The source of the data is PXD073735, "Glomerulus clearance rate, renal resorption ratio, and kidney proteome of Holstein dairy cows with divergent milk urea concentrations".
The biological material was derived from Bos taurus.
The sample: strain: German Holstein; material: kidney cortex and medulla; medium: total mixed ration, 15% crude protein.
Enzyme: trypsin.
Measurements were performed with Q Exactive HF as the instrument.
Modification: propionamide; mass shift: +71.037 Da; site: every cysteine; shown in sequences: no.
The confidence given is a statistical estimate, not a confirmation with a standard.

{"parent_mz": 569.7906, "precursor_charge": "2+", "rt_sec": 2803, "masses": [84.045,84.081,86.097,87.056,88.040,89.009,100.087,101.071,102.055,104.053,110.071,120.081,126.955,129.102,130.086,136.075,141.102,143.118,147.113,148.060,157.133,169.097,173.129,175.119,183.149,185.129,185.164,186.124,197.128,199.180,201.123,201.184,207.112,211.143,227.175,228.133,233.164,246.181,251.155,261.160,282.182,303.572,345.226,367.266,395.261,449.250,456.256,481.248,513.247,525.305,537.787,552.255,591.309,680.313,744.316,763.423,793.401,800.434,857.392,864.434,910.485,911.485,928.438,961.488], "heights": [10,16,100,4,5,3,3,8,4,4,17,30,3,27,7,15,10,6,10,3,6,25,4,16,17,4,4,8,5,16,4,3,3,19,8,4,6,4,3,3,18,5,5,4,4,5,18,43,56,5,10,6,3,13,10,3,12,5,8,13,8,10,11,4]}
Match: LPALQM(ox)FM(ox)R (99%)
Modifications: oxidation on M6 and oxidation on M8
Chemical formula: C50H83N13O13S2
Share of listed intensity explained: 63%
Cleavages seen: 5 of 8
Measured neutral mass: 1137.567 Da
Order not fixed by the main ion series: Q5-M8
Annotated peaks:
ion	m/z
immonium L/I	86.10
y8²⁺	513.25
y8-CH4SO²⁺	481.25
immonium F	120.08
internal PA	169.10
b2	211.14
b3	282.18
a2	183.15
y1	175.12
y7-CH4SO	864.43
y5-CH4SO	680.31
y6-CH4SO	793.40
y7	928.44
internal PA-CO	141.10
immonium Q-NH3	84.05
prec-CH4SO²⁺	537.79
y5	744.32
y6	857.39
immonium Q	101.07
y4-CH4SO	552.26
internal AL-CO	157.13
y8-CH4SO	961.49
internal AL	185.13
immonium M	104.05
b4	395.26